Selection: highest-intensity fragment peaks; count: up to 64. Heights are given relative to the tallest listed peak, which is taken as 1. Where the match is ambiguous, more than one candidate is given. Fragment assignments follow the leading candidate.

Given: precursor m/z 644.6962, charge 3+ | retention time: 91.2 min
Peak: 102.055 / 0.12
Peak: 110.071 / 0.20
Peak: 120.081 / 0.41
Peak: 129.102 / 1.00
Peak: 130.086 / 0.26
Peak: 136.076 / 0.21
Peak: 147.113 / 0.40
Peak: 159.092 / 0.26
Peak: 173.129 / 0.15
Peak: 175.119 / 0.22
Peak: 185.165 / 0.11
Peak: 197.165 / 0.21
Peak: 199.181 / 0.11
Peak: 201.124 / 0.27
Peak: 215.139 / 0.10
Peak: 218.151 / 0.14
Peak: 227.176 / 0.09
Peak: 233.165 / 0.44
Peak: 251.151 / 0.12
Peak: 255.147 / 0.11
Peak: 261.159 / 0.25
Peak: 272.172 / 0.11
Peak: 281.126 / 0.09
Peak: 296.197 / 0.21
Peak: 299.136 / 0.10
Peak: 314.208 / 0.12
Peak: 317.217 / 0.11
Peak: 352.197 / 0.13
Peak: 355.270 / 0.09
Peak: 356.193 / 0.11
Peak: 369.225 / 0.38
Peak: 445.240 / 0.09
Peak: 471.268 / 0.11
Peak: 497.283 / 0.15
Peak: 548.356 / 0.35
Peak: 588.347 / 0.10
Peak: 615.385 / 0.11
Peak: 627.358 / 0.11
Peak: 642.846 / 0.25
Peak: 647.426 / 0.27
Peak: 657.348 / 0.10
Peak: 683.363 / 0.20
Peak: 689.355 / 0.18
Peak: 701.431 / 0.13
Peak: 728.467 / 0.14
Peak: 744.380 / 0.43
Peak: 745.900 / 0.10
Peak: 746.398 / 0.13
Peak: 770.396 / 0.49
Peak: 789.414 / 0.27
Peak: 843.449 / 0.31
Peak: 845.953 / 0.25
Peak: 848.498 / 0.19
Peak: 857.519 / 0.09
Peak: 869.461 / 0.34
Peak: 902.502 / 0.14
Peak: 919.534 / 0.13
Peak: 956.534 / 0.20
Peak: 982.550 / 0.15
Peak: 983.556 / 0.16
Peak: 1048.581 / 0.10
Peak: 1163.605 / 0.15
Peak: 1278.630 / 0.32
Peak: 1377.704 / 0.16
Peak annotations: imm E = 102.055, imm F = 120.081, y1-H2O = 129.102, y1-NH3 = 130.086, y1 = 147.113, y2-NH3 = 201.124, y2 = 218.151, internal LLS-H2O = 296.197, internal LLS = 314.208, y3 = 317.217, b3 = 355.270, y5 = 588.347, y12^2+ = 689.355, y6 = 701.431, y13^2+ = 745.900, y13^2+ isotope = 746.398, y14^2+ = 789.414, y15^2+ = 845.953, y7 = 848.498, y16^2+ = 902.502, y8 = 919.534, y9 = 1048.581, y10 = 1163.605, y11 = 1278.630, y12 = 1377.704
Possible identities:
#1 KLLSLVDDEAFIRDVAK (0.99)
Explained intensity: 42% | Bonds covered: 15 of 16 | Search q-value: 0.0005 | From protein: Glycogen phosphorylase, brain form (Pygb, Q8CI94) | Protein positions: 521-537 | Precursor neutral mass: 1931.067 Da | Stretches of unproven order: R13-D14

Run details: Material from Mus musculus was analysed. Sample conditions: material: extracellular matrix deposited by neonatal dermal fibroblasts; genotype: wild type; extract: decellularized matrix, urea solubilized, deglycosylated, Lys-C/trypsin digest. Protease for the digest: trypsin. Acquisition was done on LTQ Orbitrap Velos.